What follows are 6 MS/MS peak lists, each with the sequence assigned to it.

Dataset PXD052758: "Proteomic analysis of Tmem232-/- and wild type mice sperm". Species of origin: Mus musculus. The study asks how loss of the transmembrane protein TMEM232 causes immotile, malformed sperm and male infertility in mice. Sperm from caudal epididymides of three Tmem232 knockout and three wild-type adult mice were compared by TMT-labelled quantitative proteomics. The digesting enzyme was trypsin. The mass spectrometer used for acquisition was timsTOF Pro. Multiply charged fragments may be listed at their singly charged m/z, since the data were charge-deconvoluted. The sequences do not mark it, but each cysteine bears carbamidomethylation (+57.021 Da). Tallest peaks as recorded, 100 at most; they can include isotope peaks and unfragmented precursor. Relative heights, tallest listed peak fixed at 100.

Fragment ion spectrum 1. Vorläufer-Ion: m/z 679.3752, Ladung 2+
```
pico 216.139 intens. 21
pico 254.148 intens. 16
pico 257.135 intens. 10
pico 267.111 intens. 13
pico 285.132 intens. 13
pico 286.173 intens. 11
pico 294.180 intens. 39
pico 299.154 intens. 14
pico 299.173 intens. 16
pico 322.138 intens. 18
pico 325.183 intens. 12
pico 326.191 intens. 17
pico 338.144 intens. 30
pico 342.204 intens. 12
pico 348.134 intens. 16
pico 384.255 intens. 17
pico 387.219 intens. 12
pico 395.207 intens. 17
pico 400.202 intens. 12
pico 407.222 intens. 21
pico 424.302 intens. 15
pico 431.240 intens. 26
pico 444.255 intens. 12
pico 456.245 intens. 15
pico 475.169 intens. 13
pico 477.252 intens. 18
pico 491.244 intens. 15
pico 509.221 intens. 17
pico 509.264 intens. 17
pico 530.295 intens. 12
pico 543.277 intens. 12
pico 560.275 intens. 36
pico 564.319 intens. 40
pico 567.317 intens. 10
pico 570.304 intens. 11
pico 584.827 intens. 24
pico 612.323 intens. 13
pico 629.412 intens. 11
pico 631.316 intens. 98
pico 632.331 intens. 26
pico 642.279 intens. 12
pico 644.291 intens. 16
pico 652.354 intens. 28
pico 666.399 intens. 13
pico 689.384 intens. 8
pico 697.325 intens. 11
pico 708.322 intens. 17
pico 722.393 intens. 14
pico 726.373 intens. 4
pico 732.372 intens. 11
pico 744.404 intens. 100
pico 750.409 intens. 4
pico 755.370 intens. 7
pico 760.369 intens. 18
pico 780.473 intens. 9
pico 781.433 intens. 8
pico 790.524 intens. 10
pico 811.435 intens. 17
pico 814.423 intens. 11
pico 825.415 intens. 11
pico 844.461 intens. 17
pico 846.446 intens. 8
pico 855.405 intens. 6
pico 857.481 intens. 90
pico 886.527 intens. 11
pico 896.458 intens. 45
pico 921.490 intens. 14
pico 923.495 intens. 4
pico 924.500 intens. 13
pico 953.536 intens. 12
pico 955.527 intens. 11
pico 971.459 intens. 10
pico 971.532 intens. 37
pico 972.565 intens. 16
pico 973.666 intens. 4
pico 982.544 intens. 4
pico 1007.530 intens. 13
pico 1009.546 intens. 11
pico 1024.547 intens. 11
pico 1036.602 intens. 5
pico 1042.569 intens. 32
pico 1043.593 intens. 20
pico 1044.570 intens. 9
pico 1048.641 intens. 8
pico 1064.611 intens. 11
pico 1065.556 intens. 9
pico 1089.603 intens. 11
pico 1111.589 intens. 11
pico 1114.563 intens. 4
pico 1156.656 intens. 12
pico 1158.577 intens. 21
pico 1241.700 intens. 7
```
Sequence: TTLANLIAEHFK
Confidence: almost certain, 99%
Mods: none | Molecular formula: C62H100N16O18 | Calculated monoisotopic mass: 1356.7402 Da
Ion assignments:
mz,ion
286.173,internal-TLA
294.180,y2
338.144,internal-AEH
387.219,b4
431.240,y3
560.275,y4
631.316,y5
744.404,y6
780.473,b8-H2O
781.433,b8-NH3
857.481,y7
953.536,y8-H2O
971.532,y8
1024.547,y9-H2O
1042.569,y9

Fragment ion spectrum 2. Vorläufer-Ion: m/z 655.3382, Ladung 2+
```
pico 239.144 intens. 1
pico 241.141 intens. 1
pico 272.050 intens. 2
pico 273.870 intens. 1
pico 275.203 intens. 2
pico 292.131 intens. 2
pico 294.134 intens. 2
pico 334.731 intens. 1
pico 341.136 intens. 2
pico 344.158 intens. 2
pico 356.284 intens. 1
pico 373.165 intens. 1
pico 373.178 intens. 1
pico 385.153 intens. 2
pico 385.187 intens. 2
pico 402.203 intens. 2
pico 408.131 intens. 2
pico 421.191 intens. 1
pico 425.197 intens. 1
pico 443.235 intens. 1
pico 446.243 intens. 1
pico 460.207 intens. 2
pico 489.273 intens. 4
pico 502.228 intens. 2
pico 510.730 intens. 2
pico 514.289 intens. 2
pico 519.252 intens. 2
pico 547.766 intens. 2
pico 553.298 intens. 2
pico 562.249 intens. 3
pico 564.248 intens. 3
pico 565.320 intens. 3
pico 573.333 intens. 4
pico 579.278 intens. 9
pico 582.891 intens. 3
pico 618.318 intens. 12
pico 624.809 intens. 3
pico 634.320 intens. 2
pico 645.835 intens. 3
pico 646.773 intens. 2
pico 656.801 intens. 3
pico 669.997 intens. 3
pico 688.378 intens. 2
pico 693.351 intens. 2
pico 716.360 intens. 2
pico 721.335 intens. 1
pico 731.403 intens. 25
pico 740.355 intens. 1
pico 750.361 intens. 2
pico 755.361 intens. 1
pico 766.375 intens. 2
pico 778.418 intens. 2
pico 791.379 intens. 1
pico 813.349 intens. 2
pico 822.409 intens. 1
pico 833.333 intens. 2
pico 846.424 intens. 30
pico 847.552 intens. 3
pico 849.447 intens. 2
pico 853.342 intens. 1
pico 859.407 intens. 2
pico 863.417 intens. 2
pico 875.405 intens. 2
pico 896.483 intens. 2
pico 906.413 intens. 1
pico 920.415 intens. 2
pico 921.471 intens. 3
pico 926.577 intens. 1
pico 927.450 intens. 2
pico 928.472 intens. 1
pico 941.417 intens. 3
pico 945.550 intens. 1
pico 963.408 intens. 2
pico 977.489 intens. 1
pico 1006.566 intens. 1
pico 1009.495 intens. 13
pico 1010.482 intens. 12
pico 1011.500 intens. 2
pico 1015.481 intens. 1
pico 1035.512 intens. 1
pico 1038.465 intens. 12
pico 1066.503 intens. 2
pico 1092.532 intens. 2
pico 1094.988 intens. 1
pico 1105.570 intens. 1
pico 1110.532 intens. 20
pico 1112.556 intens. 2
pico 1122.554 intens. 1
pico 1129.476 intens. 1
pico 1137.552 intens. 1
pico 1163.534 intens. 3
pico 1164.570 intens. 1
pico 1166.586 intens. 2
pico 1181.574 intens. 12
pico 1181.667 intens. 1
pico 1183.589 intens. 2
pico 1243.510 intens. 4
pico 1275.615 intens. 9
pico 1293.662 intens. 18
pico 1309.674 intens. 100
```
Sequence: KATYDIEVNTR
Confidence: almost certain, 99%
Mods: none | Molecular formula: C56H92N16O20 | Calculated monoisotopic mass: 1308.6674 Da
Ion assignments:
mz,ion
373.178,y3-NH3
402.203,b7-H2O++
446.243,b4-H2O
489.273,y4
562.249,b5-NH3
579.278,b5
618.318,y5
731.403,y6
846.424,y7
1009.495,y8
1092.532,y9-H2O
1110.532,y9
1164.570,y10-NH3
1181.574,y10
1309.674,p

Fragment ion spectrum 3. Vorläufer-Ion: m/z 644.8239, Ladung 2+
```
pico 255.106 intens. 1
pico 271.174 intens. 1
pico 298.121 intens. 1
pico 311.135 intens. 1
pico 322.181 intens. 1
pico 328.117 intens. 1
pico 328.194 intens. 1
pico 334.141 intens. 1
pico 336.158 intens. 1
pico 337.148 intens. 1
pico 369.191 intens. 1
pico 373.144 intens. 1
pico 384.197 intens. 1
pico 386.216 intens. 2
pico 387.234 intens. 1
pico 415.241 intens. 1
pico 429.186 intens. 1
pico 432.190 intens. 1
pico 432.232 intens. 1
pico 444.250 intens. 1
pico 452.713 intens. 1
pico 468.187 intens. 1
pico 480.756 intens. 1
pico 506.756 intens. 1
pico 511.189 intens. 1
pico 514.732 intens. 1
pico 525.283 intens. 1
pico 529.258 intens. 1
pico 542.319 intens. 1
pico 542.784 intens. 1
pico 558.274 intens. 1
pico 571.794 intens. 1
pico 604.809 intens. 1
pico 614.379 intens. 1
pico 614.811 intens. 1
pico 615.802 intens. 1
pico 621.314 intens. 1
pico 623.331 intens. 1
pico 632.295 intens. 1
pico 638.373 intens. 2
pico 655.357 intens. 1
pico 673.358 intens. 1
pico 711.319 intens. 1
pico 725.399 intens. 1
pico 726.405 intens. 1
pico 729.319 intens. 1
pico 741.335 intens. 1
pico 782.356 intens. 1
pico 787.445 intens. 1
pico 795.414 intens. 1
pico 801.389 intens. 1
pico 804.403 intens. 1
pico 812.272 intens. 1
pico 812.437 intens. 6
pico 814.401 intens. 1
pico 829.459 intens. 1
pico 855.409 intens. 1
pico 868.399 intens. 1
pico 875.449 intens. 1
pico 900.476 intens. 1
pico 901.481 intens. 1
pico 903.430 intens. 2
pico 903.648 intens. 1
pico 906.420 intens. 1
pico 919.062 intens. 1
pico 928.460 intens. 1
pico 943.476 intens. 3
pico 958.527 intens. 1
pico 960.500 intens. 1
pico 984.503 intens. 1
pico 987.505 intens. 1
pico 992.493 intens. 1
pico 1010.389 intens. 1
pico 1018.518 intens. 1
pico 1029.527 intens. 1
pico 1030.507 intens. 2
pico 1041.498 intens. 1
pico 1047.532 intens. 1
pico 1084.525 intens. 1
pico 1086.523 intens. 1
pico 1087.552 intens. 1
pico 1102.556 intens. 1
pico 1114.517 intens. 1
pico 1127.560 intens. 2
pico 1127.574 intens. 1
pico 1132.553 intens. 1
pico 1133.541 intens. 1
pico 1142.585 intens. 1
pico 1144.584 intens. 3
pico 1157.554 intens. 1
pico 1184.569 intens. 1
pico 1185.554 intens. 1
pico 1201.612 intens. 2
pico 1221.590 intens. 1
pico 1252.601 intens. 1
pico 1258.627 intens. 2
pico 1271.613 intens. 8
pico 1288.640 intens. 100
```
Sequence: SGPSMSSLRPNR
Confidence: highly likely, 90%
Mods: none | Molecular formula: C51H89N19O18S | Calculated monoisotopic mass: 1287.6354 Da
Ion assignments:
mz,ion
311.135,b4-H2O
369.191,y3-NH3
386.216,y3
415.241,y7++
480.756,y8++
525.283,y4-NH3
542.319,y4
638.373,y5-NH3
725.399,y6-NH3
729.319,b8-H2O
812.437,y7-NH3
829.459,y7
903.430,b9
943.476,y8-NH3
960.500,y8
1029.527,y9-H2O
1030.507,y9-NH3
1047.532,y9
1114.517,b11
1127.560,y10-NH3
1144.584,y10
1184.569,y11-NH3
1201.612,y11
1288.640,p

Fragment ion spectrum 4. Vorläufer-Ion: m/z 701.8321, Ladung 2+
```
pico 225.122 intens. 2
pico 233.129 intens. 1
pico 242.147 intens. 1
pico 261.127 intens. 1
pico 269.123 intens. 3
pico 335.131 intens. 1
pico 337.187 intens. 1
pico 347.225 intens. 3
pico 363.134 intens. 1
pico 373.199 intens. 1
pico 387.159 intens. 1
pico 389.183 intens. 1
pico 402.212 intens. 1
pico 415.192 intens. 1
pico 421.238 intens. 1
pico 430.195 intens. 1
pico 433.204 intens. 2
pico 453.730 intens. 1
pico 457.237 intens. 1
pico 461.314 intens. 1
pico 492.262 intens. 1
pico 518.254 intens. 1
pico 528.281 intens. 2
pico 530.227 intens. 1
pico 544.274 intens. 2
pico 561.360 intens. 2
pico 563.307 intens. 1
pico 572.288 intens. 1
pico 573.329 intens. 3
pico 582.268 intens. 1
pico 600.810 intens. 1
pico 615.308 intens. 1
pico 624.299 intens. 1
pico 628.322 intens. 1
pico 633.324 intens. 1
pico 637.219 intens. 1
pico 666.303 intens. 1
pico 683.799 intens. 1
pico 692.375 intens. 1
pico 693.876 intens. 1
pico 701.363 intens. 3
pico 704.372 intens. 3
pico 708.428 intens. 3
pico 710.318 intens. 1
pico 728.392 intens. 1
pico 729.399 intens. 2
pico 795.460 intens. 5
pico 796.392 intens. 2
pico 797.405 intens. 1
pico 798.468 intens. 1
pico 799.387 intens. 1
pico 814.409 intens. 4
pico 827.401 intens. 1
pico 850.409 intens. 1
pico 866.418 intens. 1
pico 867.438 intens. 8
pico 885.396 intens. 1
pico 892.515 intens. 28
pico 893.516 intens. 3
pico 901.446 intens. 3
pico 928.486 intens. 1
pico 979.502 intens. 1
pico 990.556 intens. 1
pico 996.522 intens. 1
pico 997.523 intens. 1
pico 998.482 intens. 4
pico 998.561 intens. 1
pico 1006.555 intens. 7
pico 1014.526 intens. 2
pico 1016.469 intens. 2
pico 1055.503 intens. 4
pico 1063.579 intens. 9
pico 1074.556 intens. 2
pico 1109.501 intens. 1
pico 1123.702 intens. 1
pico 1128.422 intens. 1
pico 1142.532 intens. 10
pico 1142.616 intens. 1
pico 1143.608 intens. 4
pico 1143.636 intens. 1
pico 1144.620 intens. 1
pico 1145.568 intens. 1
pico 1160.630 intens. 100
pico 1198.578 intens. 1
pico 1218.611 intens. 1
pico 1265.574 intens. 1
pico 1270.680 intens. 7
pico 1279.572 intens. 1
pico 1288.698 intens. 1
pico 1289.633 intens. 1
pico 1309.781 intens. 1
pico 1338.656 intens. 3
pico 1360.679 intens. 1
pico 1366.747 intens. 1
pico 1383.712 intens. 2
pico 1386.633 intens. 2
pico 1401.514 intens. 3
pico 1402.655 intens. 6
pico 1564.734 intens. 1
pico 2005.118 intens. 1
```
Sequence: M(+15.99)ISGMYMGELVR
Confidence: highly likely, 90%
Mods: oxidation on M1 | Molecular formula: C59H99N15O18S3 | Calculated monoisotopic mass: 1401.6455 Da
Ion assignments:
mz,ion
233.129,a2
261.127,b2
573.329,y5
628.322,y11++
704.372,y6
850.409,y7-NH3
867.438,y7
998.482,y8
1055.503,y9
1142.532,y10
1402.655,p

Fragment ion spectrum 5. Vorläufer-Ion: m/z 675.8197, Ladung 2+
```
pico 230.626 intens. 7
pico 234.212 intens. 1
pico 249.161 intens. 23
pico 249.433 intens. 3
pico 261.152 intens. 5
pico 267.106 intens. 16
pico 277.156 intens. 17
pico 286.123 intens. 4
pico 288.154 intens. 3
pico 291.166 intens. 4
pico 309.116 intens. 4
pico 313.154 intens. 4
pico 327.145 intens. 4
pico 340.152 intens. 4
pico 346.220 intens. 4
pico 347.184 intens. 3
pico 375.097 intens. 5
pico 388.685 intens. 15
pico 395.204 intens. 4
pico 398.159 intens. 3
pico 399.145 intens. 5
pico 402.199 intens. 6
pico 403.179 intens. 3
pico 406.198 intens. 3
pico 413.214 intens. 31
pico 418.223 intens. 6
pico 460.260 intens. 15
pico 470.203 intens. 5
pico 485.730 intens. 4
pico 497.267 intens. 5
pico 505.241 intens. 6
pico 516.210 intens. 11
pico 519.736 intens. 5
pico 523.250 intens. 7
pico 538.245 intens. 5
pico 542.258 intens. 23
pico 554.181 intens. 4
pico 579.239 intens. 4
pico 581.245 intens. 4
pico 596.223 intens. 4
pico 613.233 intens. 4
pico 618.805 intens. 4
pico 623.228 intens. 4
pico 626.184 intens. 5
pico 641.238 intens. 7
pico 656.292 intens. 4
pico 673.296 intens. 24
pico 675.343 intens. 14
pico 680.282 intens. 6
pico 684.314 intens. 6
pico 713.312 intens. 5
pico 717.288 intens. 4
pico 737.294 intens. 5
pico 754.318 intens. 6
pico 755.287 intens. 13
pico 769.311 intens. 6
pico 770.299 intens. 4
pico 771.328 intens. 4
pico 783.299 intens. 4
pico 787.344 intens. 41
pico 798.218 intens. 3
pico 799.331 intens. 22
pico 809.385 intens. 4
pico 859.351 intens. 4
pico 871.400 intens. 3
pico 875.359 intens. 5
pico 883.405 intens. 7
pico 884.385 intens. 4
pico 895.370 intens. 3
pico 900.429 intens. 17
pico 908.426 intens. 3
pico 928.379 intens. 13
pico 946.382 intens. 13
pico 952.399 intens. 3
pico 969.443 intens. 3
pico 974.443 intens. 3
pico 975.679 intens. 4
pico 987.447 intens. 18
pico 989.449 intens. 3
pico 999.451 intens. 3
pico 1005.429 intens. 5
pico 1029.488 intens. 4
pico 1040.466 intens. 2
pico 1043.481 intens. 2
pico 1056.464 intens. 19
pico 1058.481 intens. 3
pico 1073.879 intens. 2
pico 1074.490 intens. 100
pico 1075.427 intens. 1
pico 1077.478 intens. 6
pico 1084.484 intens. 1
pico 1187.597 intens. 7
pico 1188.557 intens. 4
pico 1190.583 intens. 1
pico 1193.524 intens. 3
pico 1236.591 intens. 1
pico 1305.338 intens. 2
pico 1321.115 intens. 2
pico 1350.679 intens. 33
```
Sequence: YLSSLNMEHEK
Confidence: almost certain, 99%
Mods: none | Molecular formula: C58H91N15O20S | Calculated monoisotopic mass: 1349.6286 Da
Ion assignments:
mz,ion
249.161,a2
277.156,b2
288.154,internal-LSS
395.204,y3-H2O
402.199,internal-SSLN
413.214,y3
538.245,b9++
542.258,y4
673.296,y5
770.299,y6-NH3
787.344,y6
809.385,b7
883.405,y7-NH3
900.429,y7
969.443,y8-H2O
987.447,y8
1056.464,y9-H2O
1058.481,b9-NH3
1074.490,y9
1187.597,y10

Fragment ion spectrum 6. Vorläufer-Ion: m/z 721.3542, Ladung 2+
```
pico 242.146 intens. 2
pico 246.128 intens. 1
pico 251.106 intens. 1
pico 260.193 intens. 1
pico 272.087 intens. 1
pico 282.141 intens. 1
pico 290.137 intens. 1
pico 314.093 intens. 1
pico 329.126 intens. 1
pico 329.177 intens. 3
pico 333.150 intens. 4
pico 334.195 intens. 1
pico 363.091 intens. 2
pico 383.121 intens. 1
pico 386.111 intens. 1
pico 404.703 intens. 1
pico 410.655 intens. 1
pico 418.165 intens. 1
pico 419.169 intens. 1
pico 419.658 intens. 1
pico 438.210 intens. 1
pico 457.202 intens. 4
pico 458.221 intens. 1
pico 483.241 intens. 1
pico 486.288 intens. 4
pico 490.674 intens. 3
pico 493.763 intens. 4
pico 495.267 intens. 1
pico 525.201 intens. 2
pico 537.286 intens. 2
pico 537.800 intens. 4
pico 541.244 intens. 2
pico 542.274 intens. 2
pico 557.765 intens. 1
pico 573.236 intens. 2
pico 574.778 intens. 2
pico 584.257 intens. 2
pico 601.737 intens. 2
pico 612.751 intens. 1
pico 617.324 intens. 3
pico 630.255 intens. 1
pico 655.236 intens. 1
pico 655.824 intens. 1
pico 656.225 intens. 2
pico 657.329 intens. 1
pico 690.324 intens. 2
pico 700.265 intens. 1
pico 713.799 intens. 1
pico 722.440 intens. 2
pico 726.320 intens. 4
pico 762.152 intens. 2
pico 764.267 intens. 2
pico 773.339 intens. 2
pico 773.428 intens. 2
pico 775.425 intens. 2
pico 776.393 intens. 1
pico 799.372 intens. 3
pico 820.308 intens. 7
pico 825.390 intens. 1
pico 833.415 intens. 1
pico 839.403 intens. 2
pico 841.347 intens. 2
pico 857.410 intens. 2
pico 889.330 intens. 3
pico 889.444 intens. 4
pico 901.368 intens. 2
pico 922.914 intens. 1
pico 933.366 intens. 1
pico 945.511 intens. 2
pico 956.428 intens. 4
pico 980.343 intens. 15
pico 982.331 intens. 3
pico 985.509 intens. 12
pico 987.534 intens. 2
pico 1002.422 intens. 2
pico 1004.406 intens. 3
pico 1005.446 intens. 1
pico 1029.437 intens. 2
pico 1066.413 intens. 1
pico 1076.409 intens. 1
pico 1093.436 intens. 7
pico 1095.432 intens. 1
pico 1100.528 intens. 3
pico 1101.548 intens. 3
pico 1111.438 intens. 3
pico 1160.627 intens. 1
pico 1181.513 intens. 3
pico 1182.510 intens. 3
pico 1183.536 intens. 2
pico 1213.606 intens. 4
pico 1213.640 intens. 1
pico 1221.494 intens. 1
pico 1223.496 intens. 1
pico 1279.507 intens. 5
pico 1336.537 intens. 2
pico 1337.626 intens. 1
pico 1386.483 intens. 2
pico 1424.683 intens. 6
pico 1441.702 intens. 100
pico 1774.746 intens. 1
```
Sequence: NNLDPDRMPEIK
Confidence: highly likely, 90%
Mods: none | Molecular formula: C60H100N18O21S | Calculated monoisotopic mass: 1440.7031 Da
Ion assignments:
mz,ion
260.193,y2
457.202,b4
486.288,y4
617.324,y5
655.824,y11-NH3++
773.428,y6
825.390,b7
956.428,b8
985.509,y8
1100.528,y9
1182.510,b10
1213.640,y10
1441.702,p